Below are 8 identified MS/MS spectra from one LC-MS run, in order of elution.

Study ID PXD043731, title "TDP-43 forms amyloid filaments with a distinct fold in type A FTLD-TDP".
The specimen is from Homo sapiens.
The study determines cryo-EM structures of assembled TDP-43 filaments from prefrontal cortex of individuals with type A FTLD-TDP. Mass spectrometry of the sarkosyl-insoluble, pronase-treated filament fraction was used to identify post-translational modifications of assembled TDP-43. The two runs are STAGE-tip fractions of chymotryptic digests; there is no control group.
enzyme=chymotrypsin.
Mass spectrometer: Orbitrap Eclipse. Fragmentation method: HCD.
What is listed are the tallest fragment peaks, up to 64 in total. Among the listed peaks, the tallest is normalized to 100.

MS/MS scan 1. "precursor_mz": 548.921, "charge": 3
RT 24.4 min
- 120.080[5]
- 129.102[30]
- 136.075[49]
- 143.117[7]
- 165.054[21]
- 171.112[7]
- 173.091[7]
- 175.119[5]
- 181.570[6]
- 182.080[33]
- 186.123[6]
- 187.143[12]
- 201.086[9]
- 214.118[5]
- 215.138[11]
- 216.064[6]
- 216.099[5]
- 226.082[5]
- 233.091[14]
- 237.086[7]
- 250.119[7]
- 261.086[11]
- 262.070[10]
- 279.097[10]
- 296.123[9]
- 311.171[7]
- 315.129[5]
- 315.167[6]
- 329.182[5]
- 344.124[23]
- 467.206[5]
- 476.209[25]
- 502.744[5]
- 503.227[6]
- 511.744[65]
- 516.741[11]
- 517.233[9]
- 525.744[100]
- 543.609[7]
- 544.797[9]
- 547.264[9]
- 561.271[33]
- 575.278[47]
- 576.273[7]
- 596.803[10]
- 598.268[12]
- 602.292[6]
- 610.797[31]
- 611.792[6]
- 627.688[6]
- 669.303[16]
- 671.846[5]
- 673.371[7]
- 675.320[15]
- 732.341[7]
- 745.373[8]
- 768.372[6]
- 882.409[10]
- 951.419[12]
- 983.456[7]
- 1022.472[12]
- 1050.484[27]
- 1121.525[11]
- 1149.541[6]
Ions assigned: y1 (182.080), y2 (296.123), b8 (951.419), b8(2+) (476.209), b9 (1050.484), b9(2+) (525.744), b10 (1149.541), b10(2+) (575.278), b11(2+) (610.797), b12(2+) (675.320), b13(2+) (732.341), y2-NH3 (279.097), b5-H2O(2+) (315.167), b8-H2O(2+) (467.206), b9-H2O(2+) (516.741), b9-NH3(2+) (517.233), b11-NH3(2+) (602.292), int VA-CO (143.117), int VA (171.112), int AE-CO (173.091), int AE (201.086), int AEN (315.129), Imm-Y (136.075)
Sequences that fit:
#1 KTRC[Carbamidomethyl]TSC[Carbamidomethyl]GVVAENY, probability 90%
Explained intensity: 49%; Precursor neutral mass: 1643.741 Da; Stretches of unproven order: K1-G8

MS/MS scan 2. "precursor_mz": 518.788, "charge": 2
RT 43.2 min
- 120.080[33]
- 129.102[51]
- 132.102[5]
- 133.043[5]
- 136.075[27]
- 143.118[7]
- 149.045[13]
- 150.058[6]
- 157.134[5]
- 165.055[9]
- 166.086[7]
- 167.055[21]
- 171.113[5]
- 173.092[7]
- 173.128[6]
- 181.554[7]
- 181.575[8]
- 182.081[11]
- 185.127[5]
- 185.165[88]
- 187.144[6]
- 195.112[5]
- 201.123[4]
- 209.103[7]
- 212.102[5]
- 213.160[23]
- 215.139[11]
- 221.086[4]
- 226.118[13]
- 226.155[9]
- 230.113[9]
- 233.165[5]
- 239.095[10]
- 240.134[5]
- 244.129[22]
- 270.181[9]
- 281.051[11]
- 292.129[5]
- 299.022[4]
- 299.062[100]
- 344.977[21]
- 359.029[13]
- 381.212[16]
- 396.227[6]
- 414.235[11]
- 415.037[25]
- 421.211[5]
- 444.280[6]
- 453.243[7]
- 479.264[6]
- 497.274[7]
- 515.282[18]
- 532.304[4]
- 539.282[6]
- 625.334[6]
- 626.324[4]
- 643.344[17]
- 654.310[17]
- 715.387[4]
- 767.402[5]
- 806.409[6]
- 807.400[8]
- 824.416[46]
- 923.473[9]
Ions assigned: y1 (182.081), y4 (539.282), y5 (654.310), y7 (824.416), b2 (213.160), b3 (270.181), y2-H2O (292.129), y7-H2O (806.409), y8-H2O(2+) (453.243), a2 (185.165), int GIDK (414.235), Imm-Y (136.075)
Sequences that fit:
#1 LVGIDKTQY, probability 99%
Explained intensity: 30%; Precursor neutral mass: 1035.561 Da; Stretches of unproven order: L1-V2, K6-Q8

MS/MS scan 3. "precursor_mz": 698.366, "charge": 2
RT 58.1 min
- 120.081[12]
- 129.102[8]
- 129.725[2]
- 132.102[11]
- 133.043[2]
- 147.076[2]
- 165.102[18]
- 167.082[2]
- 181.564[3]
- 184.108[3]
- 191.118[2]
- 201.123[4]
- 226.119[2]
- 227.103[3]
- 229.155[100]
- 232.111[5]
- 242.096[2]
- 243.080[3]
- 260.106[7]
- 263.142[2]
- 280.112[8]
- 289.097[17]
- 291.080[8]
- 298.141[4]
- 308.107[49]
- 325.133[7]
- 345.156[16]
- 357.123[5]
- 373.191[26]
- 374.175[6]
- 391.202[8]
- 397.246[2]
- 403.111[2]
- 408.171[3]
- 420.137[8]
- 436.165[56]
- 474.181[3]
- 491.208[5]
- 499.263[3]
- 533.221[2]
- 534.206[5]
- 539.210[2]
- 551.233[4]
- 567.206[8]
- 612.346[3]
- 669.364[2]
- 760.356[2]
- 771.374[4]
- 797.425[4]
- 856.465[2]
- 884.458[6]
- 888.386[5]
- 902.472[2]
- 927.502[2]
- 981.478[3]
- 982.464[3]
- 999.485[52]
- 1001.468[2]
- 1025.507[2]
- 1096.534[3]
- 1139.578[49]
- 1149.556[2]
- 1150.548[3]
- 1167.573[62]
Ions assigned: y1 (132.102), y2 (229.155), y4 (397.246), b4 (499.263), b5 (612.346), b6 (669.364), b7 (797.425), b8 (884.458), b9 (999.485), b10 (1096.534), b11 (1167.573), b9-H2O (981.478), b9-NH3 (982.464), b11-H2O (1149.556), b11-NH3 (1150.548), a2 (201.123), a8 (856.465), a11 (1139.578)
Sequences that fit:
#1 DINRLGQSDPAPL, probability 99%
Explained intensity: 47%; Precursor neutral mass: 1394.717 Da; Stretches of unproven order: D1-R4

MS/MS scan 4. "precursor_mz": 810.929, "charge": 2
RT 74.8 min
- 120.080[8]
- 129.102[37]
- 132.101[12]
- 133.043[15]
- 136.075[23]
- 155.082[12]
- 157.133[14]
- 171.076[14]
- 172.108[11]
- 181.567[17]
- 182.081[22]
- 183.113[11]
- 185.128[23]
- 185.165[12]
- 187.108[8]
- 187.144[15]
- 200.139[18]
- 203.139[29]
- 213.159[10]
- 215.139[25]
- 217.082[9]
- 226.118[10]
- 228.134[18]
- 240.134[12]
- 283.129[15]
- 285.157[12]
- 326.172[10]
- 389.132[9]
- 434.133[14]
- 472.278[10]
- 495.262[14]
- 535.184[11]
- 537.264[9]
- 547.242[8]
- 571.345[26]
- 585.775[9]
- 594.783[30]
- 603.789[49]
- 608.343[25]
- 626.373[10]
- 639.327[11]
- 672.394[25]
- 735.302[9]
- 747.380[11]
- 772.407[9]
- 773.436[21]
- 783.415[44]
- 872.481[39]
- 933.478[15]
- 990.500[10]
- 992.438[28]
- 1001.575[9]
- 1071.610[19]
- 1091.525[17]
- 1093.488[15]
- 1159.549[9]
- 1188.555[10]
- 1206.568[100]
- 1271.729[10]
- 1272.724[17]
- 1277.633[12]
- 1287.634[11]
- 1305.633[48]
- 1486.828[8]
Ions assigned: y1 (132.101), y2 (203.139), b2 (215.139), b4 (472.278), b5 (571.345), b6 (672.394), b7 (773.436), b8 (933.478), b9 (990.500), b10 (1091.525), b11 (1206.568), b11(2+) (603.789), b12 (1305.633), y2-H2O (185.128), b3-H2O (326.172), b10-H2O(2+) (537.264), b11-H2O (1188.555), b11-H2O(2+) (594.783), b12-H2O (1287.634), a2 (187.144), a12 (1277.633), int VI-CO (185.165), int VI (213.159), int TD (217.082), int C[Carbamidomethyl]GTD (434.133), Imm-C(cam) (133.043)
Sequences that fit:
#1 LTEKVTTC[Carbamidomethyl]GTDVIAL, probability 99%
Explained intensity: 49%; Precursor neutral mass: 1619.843 Da; Stretches of unproven order: L1-T2, E3-K4

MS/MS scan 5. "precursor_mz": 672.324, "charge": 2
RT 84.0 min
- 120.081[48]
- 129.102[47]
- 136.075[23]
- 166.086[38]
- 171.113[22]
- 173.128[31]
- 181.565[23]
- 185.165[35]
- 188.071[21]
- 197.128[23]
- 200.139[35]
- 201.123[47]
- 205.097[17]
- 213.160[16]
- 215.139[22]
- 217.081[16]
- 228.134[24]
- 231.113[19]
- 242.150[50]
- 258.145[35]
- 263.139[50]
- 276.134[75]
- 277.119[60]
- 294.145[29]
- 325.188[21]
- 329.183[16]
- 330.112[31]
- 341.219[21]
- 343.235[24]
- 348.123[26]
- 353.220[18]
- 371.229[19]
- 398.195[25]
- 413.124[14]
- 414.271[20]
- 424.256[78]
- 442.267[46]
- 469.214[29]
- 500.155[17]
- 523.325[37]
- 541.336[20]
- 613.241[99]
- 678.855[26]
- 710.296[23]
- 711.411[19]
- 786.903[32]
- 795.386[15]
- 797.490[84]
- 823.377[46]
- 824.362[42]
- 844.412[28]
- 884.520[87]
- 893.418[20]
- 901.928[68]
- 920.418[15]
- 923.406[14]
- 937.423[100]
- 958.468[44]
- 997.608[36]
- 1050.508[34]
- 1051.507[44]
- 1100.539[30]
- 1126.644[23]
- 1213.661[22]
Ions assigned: y1 (166.086), y2 (294.145), b2 (201.123), b5 (613.241), b6 (710.296), b7 (823.377), b8 (937.423), b8(2+) (469.214), b9 (1050.508), y2-H2O (276.134), y2-NH3 (277.119), a2 (173.128), a7 (795.386), int PIN (325.188), int INI (341.219), int C[Carbamidomethyl]HD (413.124), int SC[Carbamidomethyl]HD (500.155), Imm-F (120.081), b9 isotope (1051.507)
Sequences that fit:
#1 LSC[Carbamidomethyl]HDPINIQF, probability 99%
Explained intensity: 36%; Precursor neutral mass: 1342.633 Da; Stretches of unproven order: L1-S2, C3-D5

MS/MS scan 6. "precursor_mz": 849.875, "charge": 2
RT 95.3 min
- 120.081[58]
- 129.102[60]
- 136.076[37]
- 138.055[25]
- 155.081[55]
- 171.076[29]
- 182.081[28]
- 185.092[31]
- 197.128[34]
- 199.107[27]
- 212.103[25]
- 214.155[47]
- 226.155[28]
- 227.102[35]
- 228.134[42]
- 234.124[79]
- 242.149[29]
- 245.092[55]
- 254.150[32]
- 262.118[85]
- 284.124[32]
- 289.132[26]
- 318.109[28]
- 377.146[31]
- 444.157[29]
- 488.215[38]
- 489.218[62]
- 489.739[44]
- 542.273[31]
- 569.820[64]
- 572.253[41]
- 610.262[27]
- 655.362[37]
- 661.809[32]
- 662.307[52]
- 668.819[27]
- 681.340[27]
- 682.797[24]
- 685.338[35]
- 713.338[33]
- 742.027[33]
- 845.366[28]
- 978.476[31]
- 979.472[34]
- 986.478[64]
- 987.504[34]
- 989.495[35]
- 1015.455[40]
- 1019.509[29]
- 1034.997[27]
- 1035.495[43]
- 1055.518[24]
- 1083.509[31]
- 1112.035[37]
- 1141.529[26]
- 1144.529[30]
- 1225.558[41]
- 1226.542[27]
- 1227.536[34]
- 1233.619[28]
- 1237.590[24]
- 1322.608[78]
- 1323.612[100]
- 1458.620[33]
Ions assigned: y1 (182.081), y4 (610.262), y9 (1225.558), y10 (1322.608), y10(2+) (661.809), b2 (262.118), b3 (377.146), b10 (1226.542), b2-NH3 (245.092), a2 (234.124), Imm-F (120.081), Imm-Y (136.076), b10 isotope (1227.536), y10 isotope (1323.612)
Sequences that fit:
#1 NFDPPIEEFHQYY, probability 99%
Explained intensity: 29%; Precursor neutral mass: 1697.735 Da; Stretches of unproven order: N1-F2, P5-F9, Q11-Y12

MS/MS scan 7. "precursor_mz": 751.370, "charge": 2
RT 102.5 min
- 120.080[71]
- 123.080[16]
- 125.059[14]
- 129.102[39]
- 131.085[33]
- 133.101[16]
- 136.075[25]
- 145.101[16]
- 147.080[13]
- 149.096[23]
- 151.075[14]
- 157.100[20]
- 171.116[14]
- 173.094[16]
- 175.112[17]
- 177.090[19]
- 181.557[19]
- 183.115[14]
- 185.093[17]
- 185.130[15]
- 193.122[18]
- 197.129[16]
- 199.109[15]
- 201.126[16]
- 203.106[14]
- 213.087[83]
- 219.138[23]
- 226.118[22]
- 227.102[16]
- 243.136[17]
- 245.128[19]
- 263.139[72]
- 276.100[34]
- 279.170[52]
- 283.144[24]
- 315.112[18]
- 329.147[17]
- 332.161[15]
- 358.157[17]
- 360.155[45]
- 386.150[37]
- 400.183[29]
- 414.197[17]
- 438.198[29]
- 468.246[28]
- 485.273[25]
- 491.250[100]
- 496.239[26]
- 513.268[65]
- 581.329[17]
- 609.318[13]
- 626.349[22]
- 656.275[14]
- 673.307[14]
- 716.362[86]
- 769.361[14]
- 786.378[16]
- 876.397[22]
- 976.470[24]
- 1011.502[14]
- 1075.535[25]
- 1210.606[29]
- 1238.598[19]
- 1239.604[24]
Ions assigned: y2 (279.170), y4 (491.250), y7 (716.362), y8 (876.397), b2 (185.130), b4 (414.197), b5 (513.268), b6 (626.349), b7 (786.378), b10 (1011.502), b5-NH3 (496.239), b6-NH3 (609.318), b7-NH3 (769.361), a5 (485.273), int PGA (226.118), int C[Carbamidomethyl]PG (315.112), int DNV (329.147), int PDF (360.155), int C[Carbamidomethyl]PGA (386.150), int ADNV (400.183), int PGAPD (438.198), Imm-F (120.080)
Sequences that fit:
#1 LADNVIC[Carbamidomethyl]PGAPDFL, probability 99%
Explained intensity: 45%; Precursor neutral mass: 1500.725 Da; Stretches of unproven order: L1-A2, D3-N4, P8-A10, P11-D12, F13-L14

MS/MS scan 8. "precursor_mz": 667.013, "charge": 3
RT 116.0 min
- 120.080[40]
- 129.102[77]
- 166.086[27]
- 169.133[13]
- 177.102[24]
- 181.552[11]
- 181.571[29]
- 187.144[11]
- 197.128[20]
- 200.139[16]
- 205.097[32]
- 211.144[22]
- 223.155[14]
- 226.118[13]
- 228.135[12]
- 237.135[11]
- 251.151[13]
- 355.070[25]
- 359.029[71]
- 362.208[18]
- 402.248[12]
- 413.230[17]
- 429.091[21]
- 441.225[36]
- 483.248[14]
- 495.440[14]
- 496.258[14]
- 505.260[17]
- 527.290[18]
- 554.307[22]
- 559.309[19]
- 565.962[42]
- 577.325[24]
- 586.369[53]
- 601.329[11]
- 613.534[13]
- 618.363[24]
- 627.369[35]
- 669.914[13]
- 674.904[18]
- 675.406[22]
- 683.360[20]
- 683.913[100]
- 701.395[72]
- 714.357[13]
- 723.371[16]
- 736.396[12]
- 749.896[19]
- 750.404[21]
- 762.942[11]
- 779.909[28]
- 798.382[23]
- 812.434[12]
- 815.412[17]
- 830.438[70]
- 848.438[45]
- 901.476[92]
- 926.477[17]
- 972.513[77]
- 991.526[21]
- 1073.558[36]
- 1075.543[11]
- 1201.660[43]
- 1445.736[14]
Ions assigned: y3 (402.248), y5 (586.369), y6 (701.395), y7 (830.438), y8 (901.476), y9 (972.513), y10 (1073.558), y11 (1201.660), y11(2+) (601.329), y13 (1445.736), y13(2+) (723.371), y14(2+) (779.909), y15(2+) (848.438), y15(3+) (565.962), b2 (205.097), b4 (441.225), b5 (554.307), b6 (683.360), b7 (798.382), b8 (926.477), y2-H2O (228.135), y7-H2O (812.434), y13-H2O(2+) (714.357), b9-H2O(2+) (505.260), a2 (177.102), a4 (413.230), int HI-CO (223.155), int VH (237.135), int HI (251.151), Imm-F (120.080)
Sequences that fit:
#1 GFVHIEDKTAAEDAIRNL, probability 99%
Explained intensity: 53%; Precursor neutral mass: 1998.017 Da; Stretches of unproven order: G1-F2, A14-I15, R16-L18